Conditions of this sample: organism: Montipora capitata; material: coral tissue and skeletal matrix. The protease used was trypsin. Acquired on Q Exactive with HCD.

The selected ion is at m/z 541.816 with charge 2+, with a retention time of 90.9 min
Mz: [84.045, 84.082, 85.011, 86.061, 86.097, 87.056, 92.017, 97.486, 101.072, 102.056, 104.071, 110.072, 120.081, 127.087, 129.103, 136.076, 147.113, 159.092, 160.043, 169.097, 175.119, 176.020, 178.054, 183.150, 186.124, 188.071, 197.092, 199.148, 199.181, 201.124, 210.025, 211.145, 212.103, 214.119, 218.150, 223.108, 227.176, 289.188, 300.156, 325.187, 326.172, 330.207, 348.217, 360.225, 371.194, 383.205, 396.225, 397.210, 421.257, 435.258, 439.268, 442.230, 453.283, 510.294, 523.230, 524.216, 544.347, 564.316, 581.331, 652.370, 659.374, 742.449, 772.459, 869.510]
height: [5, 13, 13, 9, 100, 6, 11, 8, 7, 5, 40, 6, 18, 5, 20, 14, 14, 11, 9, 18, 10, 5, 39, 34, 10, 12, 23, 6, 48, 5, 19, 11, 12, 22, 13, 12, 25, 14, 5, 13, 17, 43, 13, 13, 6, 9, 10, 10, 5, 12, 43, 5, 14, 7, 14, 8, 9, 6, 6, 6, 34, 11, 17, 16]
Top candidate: VNPLDALAAAK
Confidence: 99%
Runners-up: none
Chemical formula: C48H83N13O15
Calculated monoisotopic mass: 1081.6132 Da
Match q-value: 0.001
Precursor neutral mass: 1081.617 Da
Residues the ladder does not order: V1-N2, A6-L7
What each peak is: y1 147.11, y2 218.15, y3 289.19, y4 360.23, y6 544.35, y7 659.37, y8 772.46, y9 869.51, y9^2+ 435.26, b2 214.12, y1-H2O 129.10, y2-NH3 201.12, b2-NH3 197.09, a2 186.12, internal-LDA 300.16, internal-NPL 325.19, internal-PLD 326.17, internal-DALA 371.19, internal-PLDA 397.21, internal-PLDAL 510.29, internal-PLDALA 581.33, K-NH3 immonium 84.08, L/I immonium 86.10, N immonium 87.06